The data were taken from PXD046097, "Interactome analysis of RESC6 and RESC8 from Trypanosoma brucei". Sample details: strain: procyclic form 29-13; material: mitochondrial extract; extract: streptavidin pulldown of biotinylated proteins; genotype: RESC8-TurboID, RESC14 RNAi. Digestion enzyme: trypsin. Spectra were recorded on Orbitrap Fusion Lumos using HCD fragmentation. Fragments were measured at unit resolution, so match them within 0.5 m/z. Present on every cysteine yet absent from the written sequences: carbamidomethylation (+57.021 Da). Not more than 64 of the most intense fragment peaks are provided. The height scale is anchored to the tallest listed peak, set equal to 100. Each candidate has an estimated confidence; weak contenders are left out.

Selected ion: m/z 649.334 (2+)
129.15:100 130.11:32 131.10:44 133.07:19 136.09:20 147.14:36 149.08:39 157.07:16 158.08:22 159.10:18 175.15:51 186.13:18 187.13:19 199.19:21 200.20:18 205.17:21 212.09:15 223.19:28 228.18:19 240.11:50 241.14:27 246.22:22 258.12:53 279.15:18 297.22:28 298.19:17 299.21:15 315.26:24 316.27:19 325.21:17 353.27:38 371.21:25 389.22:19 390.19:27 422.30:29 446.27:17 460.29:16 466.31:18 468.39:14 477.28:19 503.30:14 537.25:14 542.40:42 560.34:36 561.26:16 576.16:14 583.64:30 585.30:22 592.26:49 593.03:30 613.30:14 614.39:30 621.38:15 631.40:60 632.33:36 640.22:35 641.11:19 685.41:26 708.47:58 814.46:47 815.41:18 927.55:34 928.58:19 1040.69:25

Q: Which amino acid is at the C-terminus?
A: Residue: lysine (K).

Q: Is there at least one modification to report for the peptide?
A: Nope.

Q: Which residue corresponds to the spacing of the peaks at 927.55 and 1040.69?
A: The two peaks differ by 113.14; this matches leucine or isoleucine (L/I), residue mass 113.08.

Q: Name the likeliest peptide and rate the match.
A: EQLIEAHQAMK
Conf.: 99%

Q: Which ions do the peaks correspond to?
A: 129.15 (y(1)-H2O); 258.12 (b(2)); 240.11 (b(2)-H2O); 814.46 (y(7)); 353.27 (b(3)-H2O); 147.14 (y(1)); 640.22 (p-H2O^2); 927.55 (y(8)); 614.39 (y(5)); 685.41 (y(6)); 1040.69 (y(9)); 371.21 (b(3)); 477.28 (y(4)); 928.58 (y(8) iso1); 815.41 (y(7) iso1); 466.31 (b(4)-H2O); 460.29 (y(4)-NH3); 613.30 (b(5))

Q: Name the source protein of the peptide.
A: Trichohyalin (Tb07.13M20.220, Q57YC0), residues 279 to 289.

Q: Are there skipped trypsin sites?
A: No, none.